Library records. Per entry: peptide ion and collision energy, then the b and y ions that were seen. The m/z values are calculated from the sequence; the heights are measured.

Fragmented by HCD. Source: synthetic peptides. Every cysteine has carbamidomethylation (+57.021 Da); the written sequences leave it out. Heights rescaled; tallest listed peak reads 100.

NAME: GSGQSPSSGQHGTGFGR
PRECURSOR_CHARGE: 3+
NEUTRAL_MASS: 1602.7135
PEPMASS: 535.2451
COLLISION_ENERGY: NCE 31
picco 145.061: 10 "b2"
picco 175.119: 3 "y1"
picco 232.140: 2 "y2"
picco 330.141: 6 "b4"
picco 366.183: 7 "y7^2"
picco 417.173: 3 "b5"
picco 430.212: 2 "y8^2"
picco 436.230: 3 "y4"
picco 458.723: 2 "y9^2"
picco 502.239: 8 "y10^2"
picco 545.755: 15 "y11^2"
picco 594.281: 100 "y12^2"
picco 637.797: 56 "y13^2"
picco 730.337: 9 "y15^2"
picco 731.358: 11 "y7"
picco 916.438: 2 "y9"
picco 1003.470: 2 "y10"
picco 1090.502: 3 "y11"

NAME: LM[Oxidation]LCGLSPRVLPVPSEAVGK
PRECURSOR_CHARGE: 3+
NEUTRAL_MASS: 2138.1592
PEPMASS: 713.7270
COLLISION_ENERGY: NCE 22
picco 147.113: 1 "y1"
picco 204.134: 4 "y2"
picco 261.127: 57 "b2"
picco 303.203: 1 "y3"
picco 344.187: 3 "y7^2"
picco 374.211: 17 "b3"
picco 442.248: 7 "y9^2"
picco 498.790: 1 "y10^2"
picco 522.770: 1 "b9^2"
picco 534.241: 6 "b4"
picco 572.304: 9 "b10^2"
picco 591.263: 3 "b5"
picco 628.846: 29 "b11^2"
picco 674.901: 14 "y13^2"
picco 677.373: 3 "b12^2"
picco 687.367: 12 "y7"
picco 704.347: 8 "b6"
picco 718.417: 27 "y14^2"
picco 726.907: 7 "b13^2"
picco 774.959: 5 "y15^2"
picco 786.436: 1 "y8"
picco 791.379: 3 "b7"
picco 803.470: 29 "y16^2"
picco 883.471: 61 "b16^2"
picco 883.485: 61 "y17^2"
picco 883.488: 61 "y9"
picco 918.989: 2 "b17^2"
picco 940.027: 100 "y18^2"
picco 968.523: 1 "b18^2"
picco 996.572: 2 "y10"
picco 1013.545: 4 "y19^2"
picco 1256.685: 2 "b11"

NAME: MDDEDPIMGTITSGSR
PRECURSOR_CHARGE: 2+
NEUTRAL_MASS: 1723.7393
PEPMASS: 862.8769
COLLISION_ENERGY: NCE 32
picco 175.119: 7 "y1"
picco 247.075: 10 "b2"
picco 262.151: 2 "y2"
picco 319.172: 4 "y3"
picco 362.102: 16 "b3"
picco 406.204: 5 "y4"
picco 491.144: 7 "b4"
picco 507.252: 13 "y5"
picco 560.295: 6 "y11^2"
picco 606.171: 11 "b5"
picco 620.336: 8 "y6"
picco 703.224: 2 "b6"
picco 721.384: 6 "y7"
picco 778.405: 56 "y8"
picco 816.308: 6 "b7"
picco 909.446: 60 "y9"
picco 947.349: 2 "b8"
picco 1022.530: 11 "y10"
picco 1119.583: 100 "y11"
picco 1234.610: 15 "y12"
picco 1363.652: 3 "y13"
picco 1478.679: 2 "y14"
picco 1593.706: 2 "y15"

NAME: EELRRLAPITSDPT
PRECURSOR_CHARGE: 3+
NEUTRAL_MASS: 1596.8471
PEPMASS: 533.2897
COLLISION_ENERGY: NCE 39
picco 120.066: 3 "y1"
picco 217.118: 68 "y2"
picco 259.092: 3 "b2"
picco 332.145: 1 "y3"
picco 342.693: 6 "b5^2"
picco 372.177: 1 "b3"
picco 399.235: 3 "b6^2"
picco 434.754: 15 "b7^2"
picco 483.280: 8 "b8^2"
picco 528.278: 2 "b4"
picco 539.822: 13 "b9^2"
picco 590.346: 7 "b10^2"
picco 633.862: 11 "b11^2"
picco 684.379: 2 "b5"
picco 691.375: 100 "b12^2"
picco 868.500: 1 "b7"

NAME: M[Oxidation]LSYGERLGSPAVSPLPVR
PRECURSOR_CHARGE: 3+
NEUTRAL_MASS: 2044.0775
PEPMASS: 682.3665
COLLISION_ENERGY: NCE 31
picco 175.119: 9 "y1"
picco 186.124: 1 "y3^2"
picco 261.127: 32 "b2"
picco 291.192: 9 "y5^2"
picco 334.708: 4 "y6^2"
picco 348.159: 11 "b3"
picco 371.240: 14 "y3"
picco 427.197: 2 "b7^2"
picco 468.287: 4 "y9^2"
picco 484.324: 4 "y4"
picco 512.250: 2 "b9^2"
picco 555.766: 3 "b10^2"
picco 581.377: 43 "y5"
picco 604.292: 3 "b11^2"
picco 639.811: 5 "b12^2"
picco 668.409: 46 "y6"
picco 674.907: 6 "y13^2"
picco 689.345: 2 "b13^2"
picco 732.861: 1 "b14^2"
picco 739.428: 3 "y14^2"
picco 767.477: 19 "y7"
picco 767.939: 29 "y15^2"
picco 838.515: 7 "y8"
picco 849.470: 39 "y16^2"
picco 892.986: 100 "y17^2"
picco 935.567: 9 "y9"
picco 949.528: 13 "y18^2"
picco 966.471: 2 "b8"
picco 1023.493: 2 "b9"
picco 1079.621: 3 "y11"
picco 1110.525: 10 "b10"
picco 1192.705: 1 "y12"
picco 1278.615: 3 "b12"
picco 1377.683: 1 "b13"
picco 1464.715: 1 "b14"

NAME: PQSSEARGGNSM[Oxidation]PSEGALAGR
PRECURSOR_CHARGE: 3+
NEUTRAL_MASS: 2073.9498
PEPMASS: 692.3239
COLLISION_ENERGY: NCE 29
picco 175.119: 3 "y1"
picco 226.119: 46 "b2"
picco 303.178: 2 "y3"
picco 313.151: 9 "b3"
picco 429.227: 25 "y9^2"
picco 492.728: 4 "b10^2"
picco 529.225: 4 "b5"
picco 536.244: 11 "b11^2"
picco 544.320: 17 "y6"
picco 609.762: 24 "b12^2"
picco 660.304: 6 "y14^2"
picco 673.363: 10 "y7"
picco 738.355: 3 "y15^2"
picco 760.395: 7 "y8"
picco 766.326: 4 "b15^2"
picco 773.873: 8 "y16^2"
picco 838.394: 5 "y17^2"
picco 857.448: 51 "y9"
picco 881.910: 18 "y18^2"
picco 925.427: 100 "y19^2"
picco 989.456: 31 "y20^2"
picco 1071.481: 4 "b11"
picco 1218.517: 6 "b12"

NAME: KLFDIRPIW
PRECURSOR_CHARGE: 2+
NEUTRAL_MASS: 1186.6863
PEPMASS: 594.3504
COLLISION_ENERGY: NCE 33
picco 205.097: 4 "y1"
picco 242.186: 10 "b2"
picco 318.181: 1 "y2"
picco 387.237: 1 "b6^2"
picco 389.255: 3 "b3"
picco 415.234: 5 "y3"
picco 435.763: 1 "b7^2"
picco 492.305: 5 "b8^2"
picco 504.282: 9 "b4"
picco 571.335: 8 "y4"
picco 617.366: 2 "b5"
picco 684.419: 74 "y5"
picco 773.467: 4 "b6"
picco 799.446: 26 "y6"
picco 946.515: 100 "y7"
picco 983.604: 3 "b8"
picco 1059.599: 61 "y8"

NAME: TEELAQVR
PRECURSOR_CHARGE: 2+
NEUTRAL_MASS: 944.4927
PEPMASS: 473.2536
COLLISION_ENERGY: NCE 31
picco 175.119: 11 "y1"
picco 231.098: 50 "b2"
picco 237.145: 1 "y4^2"
picco 274.187: 8 "y2"
picco 293.687: 1 "y5^2"
picco 360.140: 15 "b3"
picco 402.246: 14 "y3"
picco 473.283: 56 "y4"
picco 544.261: 1 "b5"
picco 586.367: 47 "y5"
picco 715.410: 100 "y6"
picco 844.452: 9 "y7"

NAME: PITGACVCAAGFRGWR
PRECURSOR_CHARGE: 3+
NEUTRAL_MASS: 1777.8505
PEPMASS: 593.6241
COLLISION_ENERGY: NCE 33
picco 175.119: 22 "y1"
picco 211.144: 30 "b2"
picco 312.192: 3 "b3"
picco 590.296: 8 "y10^2"
picco 670.311: 10 "y11^2"
picco 705.830: 7 "y12^2"
picco 721.389: 8 "y5"
picco 734.340: 33 "y13^2"
picco 784.864: 100 "y14^2"
picco 841.406: 17 "y15^2"

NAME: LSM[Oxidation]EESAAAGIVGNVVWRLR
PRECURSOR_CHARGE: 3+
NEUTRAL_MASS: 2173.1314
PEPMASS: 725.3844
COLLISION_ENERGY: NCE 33
picco 175.119: 24 "y1"
picco 201.123: 18 "b2"
picco 348.159: 7 "b3"
picco 606.372: 5 "y10^2"
picco 634.883: 17 "y11^2"
picco 670.401: 32 "y12^2"
picco 705.920: 40 "y13^2"
picco 741.439: 43 "y14^2"
picco 784.955: 100 "y15^2"
picco 849.476: 67 "y16^2"
picco 913.997: 87 "y17^2"
picco 987.515: 28 "y18^2"
picco 1031.031: 13 "y19^2"

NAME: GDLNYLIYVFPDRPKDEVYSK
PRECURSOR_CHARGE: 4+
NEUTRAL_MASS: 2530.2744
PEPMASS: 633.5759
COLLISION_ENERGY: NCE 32
picco 147.113: 16 "y1"
picco 199.108: 5 "y3^2"
picco 234.145: 18 "y2"
picco 286.140: 5 "b3"
picco 397.208: 13 "y3"
picco 400.183: 7 "b4"
picco 445.230: 11 "y11^3"
picco 494.253: 6 "y12^3"
picco 496.277: 7 "y4"
picco 561.301: 9 "y9^2"
picco 563.246: 21 "b5"
picco 618.815: 4 "y10^2"
picco 619.324: 4 "y15^3"
picco 625.319: 10 "y5"
picco 667.341: 100 "y11^2"
picco 676.330: 25 "b6"
picco 740.875: 81 "y12^2"
picco 789.414: 14 "b7"
picco 790.409: 48 "y13^2"
picco 871.941: 56 "y14^2"
picco 928.483: 16 "y15^2"
picco 952.477: 7 "b8"
picco 965.494: 3 "y8"
picco 985.025: 8 "y16^2"
picco 1333.675: 4 "y11"

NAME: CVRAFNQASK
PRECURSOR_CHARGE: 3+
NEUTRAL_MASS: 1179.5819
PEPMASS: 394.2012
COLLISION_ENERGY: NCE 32
picco 147.113: 100 "y1"
picco 208.607: 18 "b3^2"
picco 234.145: 73 "y2"
picco 244.126: 10 "b4^2"
picco 260.106: 8 "b2"
picco 305.182: 42 "y3"
picco 374.682: 15 "b6^2"
picco 383.198: 10 "y7^2"
picco 416.207: 73 "b3"
picco 433.241: 15 "y4"
picco 438.711: 9 "b7^2"
picco 487.245: 38 "b4"
picco 510.783: 36 "y9^2"
picco 547.283: 19 "y5"
picco 634.313: 35 "b5"
picco 748.356: 34 "b6"
picco 765.389: 5 "y7"
picco 876.414: 7 "b7"